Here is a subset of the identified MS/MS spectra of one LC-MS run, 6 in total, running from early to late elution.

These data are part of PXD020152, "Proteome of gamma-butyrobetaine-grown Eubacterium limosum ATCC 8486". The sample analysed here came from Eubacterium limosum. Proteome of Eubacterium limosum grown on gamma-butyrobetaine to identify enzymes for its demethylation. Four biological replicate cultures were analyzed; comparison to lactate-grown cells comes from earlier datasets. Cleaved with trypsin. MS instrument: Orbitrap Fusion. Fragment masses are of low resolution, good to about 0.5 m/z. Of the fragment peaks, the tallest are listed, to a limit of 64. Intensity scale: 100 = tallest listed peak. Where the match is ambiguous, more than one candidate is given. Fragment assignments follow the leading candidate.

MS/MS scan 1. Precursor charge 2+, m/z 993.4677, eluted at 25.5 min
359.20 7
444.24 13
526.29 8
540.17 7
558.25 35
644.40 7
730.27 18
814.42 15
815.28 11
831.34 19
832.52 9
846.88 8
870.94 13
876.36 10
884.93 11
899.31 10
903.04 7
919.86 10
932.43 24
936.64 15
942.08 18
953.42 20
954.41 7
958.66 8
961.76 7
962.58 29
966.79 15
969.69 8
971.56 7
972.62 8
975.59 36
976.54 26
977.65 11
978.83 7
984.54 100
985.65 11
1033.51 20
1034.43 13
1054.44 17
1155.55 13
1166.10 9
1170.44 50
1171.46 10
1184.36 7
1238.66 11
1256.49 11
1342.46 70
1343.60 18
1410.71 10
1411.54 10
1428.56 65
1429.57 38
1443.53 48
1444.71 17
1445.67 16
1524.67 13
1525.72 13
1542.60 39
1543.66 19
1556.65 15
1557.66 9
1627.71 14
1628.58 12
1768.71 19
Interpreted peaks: 444.24 y4, 558.25 y5 +N, 730.27 y7 +GD, 831.34 y8 +T, 932.43 y9 +T, 1033.51 y10 +T, 1170.44 y11 +H, 1342.46 y13 +GD, 1443.53 y14 +T, 1556.65 y15 +L, 1627.71 y16 +A, 814.42 y16^2, 870.94 y17^2 +L, 936.64 y18^2 +M, 359.20 b3 +NML, 644.40 b6 +ALT, 953.42 b9 +GDH, 1054.44 b10 +T, 1155.55 b11 +T, 1256.49 b12 +T, 1428.56 b14 +GD, 1542.60 b15 +N, 1768.71 b17 +PE, 884.93 b17^2, 540.17 y5-H2O, 526.29 b5-NH3, 1411.54 b14-NH3, 1524.67 b15-H2O, 984.54 parent-H2O^2, 832.52 y8+i, 954.41 b9+i, 1034.43 y10+i, 1171.46 y11+i, 1343.60 y13+i, 1429.57 b14+i, 1444.71 y14+i, 1543.66 b15+i, 1557.66 y15+i, 1628.58 y16+i
Top candidate: NMLALTGDHTTTGDNPEAK (strong, 90%)
Modified residues: none | Precursor mass error: +2.4 ppm

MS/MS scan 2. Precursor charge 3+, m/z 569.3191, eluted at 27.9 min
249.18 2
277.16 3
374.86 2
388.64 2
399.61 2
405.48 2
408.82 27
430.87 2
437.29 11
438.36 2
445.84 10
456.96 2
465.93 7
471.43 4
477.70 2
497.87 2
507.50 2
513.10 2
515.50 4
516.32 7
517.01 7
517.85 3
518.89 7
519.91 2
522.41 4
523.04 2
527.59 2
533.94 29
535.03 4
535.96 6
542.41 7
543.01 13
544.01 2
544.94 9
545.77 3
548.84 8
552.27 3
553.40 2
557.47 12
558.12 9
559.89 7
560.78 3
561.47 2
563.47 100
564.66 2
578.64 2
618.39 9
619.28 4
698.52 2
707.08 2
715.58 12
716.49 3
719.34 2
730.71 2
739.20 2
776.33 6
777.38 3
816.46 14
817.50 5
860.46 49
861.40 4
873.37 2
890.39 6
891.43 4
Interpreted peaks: 618.39 y6, 719.34 y7 +T, 816.46 y8 +P, 408.82 y8^2, 522.41 y10^2 +IN, 715.58 y13^2 +KEE, 277.16 b2 +YL, 776.33 b6, 890.39 b7 +N, 445.84 b7^2, 544.94 b9^2 +PT, 563.47 parent-H2O^3, 619.28 y6+i, 777.38 b6+i, 817.50 y8+i
Top candidate: YLKEEINPTGIISTK (very strong, 99%)
Modified residues: none | Precursor mass error: +3.3 ppm | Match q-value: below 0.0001

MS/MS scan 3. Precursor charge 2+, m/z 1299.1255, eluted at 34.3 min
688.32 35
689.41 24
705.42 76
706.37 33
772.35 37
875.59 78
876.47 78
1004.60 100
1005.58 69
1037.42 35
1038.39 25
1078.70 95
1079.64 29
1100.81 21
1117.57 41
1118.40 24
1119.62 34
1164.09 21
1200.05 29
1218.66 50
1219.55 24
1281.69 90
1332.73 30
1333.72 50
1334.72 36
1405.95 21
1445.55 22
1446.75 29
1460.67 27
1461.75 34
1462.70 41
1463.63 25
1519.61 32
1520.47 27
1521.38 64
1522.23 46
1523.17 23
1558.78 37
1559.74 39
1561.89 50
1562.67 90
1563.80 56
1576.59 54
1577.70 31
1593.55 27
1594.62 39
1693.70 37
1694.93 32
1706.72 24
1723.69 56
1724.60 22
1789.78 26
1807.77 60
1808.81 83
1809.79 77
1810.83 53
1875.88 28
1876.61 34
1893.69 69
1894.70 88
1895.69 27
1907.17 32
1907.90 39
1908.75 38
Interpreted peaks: 705.42 y6, 875.59 y8 +GI, 1004.60 y9 +E, 1117.57 y10 +I, 1218.66 y11 +T, 1332.73 y12 +N, 1460.67 y13 +Q, 1561.89 y14 +T, 1807.77 y16 +DM, 1907.17 y17 +V, 772.35 b7-H2O, 1462.70 b13-H2O, 1875.88 b17-NH3, 706.37 y6+i, 1005.58 y9+i, 1118.40 y10+i, 1219.55 y11+i, 1808.81 y16+i
Top candidate: EAAQYQVDMTQNTIEGIQTEISK (strong, 90%)
Modified residues: none | Precursor mass error: +1.5 ppm | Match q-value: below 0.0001

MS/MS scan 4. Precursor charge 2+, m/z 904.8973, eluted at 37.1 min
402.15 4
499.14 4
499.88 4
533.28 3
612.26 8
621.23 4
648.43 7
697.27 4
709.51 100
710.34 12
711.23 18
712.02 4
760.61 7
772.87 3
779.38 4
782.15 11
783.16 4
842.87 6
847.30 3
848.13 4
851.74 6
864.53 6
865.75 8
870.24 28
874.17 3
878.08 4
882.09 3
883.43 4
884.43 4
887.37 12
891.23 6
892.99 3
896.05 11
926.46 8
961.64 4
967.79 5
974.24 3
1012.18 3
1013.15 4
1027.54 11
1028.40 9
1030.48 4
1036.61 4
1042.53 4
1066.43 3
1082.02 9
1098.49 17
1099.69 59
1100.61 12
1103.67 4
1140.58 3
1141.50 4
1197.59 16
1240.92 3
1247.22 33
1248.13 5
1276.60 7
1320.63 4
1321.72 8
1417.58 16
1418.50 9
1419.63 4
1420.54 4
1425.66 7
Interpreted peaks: 533.28 y5, 648.43 y6 +D, 779.38 y7 +M, 926.46 y8 +F, 1027.54 y9 +T, 1098.49 y10 +A, 1197.59 y11 +V, 1425.66 y13 +DL, 782.15 y14^2 +H, 499.14 b4, 612.26 b5 +L, 711.23 b6 +V, 883.43 b8 +AT, 1030.48 b9 +F, 1276.60 b11 +MD, 896.05 parent-H2O^2, 1028.40 y9+i
Top candidate: DMHDLVATFMDGDVDK (very strong, 99%)
Modified residues: none | Precursor mass error: +2.4 ppm | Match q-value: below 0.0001

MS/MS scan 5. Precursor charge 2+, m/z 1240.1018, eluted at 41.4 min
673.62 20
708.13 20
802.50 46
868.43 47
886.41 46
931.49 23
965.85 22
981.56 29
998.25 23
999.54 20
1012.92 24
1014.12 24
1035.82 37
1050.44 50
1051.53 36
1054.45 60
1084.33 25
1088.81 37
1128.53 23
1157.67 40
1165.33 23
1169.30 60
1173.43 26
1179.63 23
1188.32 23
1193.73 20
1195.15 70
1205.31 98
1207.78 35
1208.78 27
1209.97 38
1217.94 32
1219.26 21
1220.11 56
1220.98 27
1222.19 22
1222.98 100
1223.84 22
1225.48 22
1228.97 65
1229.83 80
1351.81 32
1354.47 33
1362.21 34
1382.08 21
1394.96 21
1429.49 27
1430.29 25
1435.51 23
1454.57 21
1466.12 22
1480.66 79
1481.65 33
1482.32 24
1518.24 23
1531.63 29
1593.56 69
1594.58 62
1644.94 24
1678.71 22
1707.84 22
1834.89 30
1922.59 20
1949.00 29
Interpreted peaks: 673.62 y6, 802.50 y7 +E, 1050.44 y9 +TF, 1179.63 y10 +E, 1351.81 y12 +DG, 1480.66 y13 +E, 1593.56 y14 +I, 1834.89 y16 +QI, 1088.81 y19^2 +IDI, 886.41 b8, 999.54 b9 +I, 1128.53 b10 +E, 1429.49 b13 +DGE, 931.49 y8-H2O, 868.43 b8-H2O, 981.56 b9-H2O, 1225.48 b11-H2O, 1051.53 y9+i, 1481.65 y13+i, 1594.58 y14+i
Top candidate: DMGIDIQIIEDGETFEDNALIK (strong, 90%)
Modified residues: none | Precursor mass error: +2.2 ppm | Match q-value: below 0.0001 | Protein match: dITP/XTP pyrophosphatase (B2M23_12445, A0AAC9W3I1) | Protein's organism: Eubacterium limosum

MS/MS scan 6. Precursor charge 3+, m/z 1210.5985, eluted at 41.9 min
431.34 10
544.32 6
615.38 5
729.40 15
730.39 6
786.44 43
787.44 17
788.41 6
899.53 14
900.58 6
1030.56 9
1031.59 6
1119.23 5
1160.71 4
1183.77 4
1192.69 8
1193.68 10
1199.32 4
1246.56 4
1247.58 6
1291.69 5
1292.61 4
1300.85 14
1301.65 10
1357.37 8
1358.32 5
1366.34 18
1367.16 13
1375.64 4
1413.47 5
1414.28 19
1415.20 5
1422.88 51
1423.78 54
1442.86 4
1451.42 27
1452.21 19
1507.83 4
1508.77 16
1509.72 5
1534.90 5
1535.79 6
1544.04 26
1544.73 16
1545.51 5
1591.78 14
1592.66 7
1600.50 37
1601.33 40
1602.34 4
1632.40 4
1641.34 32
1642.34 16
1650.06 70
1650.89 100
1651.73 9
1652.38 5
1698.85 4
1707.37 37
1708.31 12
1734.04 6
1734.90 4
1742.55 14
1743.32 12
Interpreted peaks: 431.34 y4, 544.32 y5 +L, 615.38 y6 +A, 729.40 y7 +N, 786.44 y8 +G, 899.53 y9 +I, 1030.56 y10 +M, 1246.56 y12 +SE, 1375.64 y13 +E, 1591.78 y15 +SE, 1192.69 b23^2, 1300.85 b25^2 +SE, 1366.34 b26^2 +M, 1422.88 b27^2 +I, 1451.42 b28^2 +G, 1544.04 b30^2 +NA, 1600.50 b31^2 +L, 1650.06 b32^2 +V, 1742.55 b34^2 +NA, 1193.68 y23-H2O^2, 1183.77 b23-H2O^2, 1291.69 b25-H2O^2, 1357.37 b26-H2O^2, 1534.90 b30-H2O^2, 730.39 y7+i, 787.44 y8+i, 900.58 y9+i, 1031.59 y10+i, 1592.66 y15+i
Top candidate: AADTPDGLEDLKDSLAALEISEESEMIGNALVNAK (strong, 90%)
Modified residues: none | Precursor mass error: +2.0 ppm | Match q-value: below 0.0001